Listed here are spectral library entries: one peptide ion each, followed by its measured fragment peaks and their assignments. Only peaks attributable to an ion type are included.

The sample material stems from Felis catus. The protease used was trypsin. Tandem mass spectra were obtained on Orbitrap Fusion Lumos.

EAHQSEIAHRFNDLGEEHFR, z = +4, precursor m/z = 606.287
774.352  100 "y6";
110.071  71 "imm H";
814.389  55 "y13^2";
588.288  45 "y4";
459.246  45 "y3";
778.871  41 "y12^2";
759.347  37 "b13-18^2";
322.187  33 "y2";
320.135  30 "b3-18";
717.331  27 "y5";
887.435  24 "y7";
175.118  22 "y1";
768.352  22 "b13^2";
338.145  21 "b3";
870.931  21 "y14^2";
664.268  21 "b6-18";
978.969  20 "y16^2";
102.055  17 "a1";
556.267  17 "y18^4";
285.642  16 "y4-18^2";
710.342  15 "y11^2";
230.126  15 "y3^2";
266.124  14 "int HQ";
756.342  13 "y6-18";
448.193  13 "b4-18";
387.680  13 "y6^2";
682.278  12 "b6";
209.103  11 "int AH";
935.451  10 "y15^2";
337.161  10 "int AHQ";
701.833  9 "b12-18^2";
444.222  9 "y7^2";
512.571  9 "b13^3";
601.785  9 "p-18^4";
853.405  8 "b15^2";
757.328  8 "y6-17";
570.277  8 "y4-18";
844.400  8 "b15-18^2";
535.226  8 "b5-18";
652.981  8 "y16^3";
173.092  8 "a2";
805.385  7 "y13-18^2";
350.164  7 "y5-18^2";
1042.998  7 "y17^2";
217.081  7 "int SE"
Certainty: 99%